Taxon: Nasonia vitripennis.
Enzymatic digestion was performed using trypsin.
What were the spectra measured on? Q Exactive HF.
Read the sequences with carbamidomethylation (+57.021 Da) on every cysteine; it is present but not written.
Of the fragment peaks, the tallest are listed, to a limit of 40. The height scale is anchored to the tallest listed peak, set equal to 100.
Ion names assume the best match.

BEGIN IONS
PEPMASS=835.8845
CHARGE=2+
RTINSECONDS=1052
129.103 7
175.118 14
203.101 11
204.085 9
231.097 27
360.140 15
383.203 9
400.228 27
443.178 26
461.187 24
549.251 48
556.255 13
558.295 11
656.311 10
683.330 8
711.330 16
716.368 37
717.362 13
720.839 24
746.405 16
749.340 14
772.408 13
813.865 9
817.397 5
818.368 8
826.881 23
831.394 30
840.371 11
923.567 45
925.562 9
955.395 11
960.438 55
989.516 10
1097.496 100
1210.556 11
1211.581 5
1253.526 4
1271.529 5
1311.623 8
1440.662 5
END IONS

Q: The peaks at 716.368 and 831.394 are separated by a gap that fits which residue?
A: gap=115.026; residue=aspartate (D); residue mass=115.027

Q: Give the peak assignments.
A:
| m/z | ion |
|---|---|
| 175.118 | y1 |
| 400.228 | y3 |
| 558.295 | y5 |
| 716.368 | y7 |
| 831.394 | y8 |
| 960.438 | y9 |
| 1097.496 | y10 |
| 549.251 | y10^2 |
| 1311.623 | y12 |
| 656.311 | y12^2 |
| 1440.662 | y13 |
| 720.839 | y13^2 |
| 231.097 | b2 |
| 360.140 | b3 |
| 461.187 | b4 |
| 711.330 | b6 |
| 840.371 | b7 |
| 955.395 | b8 |
| 1271.529 | b12 |
| 383.203 | y3-NH3 |
| 443.178 | b4-H2O |
| 556.255 | b5-H2O |
| 1253.526 | b12-H2O |
| 203.101 | a2 |
| 683.330 | a6 |
| 826.881 | prec-H2O^2 |

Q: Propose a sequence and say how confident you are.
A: TEETIHEDGTGTPQR
Chance of being right: 99%
Other contenders: nothing close

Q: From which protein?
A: non-specific serine/threonine protein kinase (A0A7M7T6N7), residues 995 to 1009; the same sequence is also encoded elsewhere (other genes: 9).

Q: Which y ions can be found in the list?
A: y1, y3, y5, y7, y8, y9, y10, y12 and y13.

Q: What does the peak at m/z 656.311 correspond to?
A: The peak at m/z 656.311 is y12^2: the last 12 residues (TIHEDGTGTPQR), charge 2+.

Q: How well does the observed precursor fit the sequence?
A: From the calculated m/z, 835.8845, an error of +0.1 ppm follows.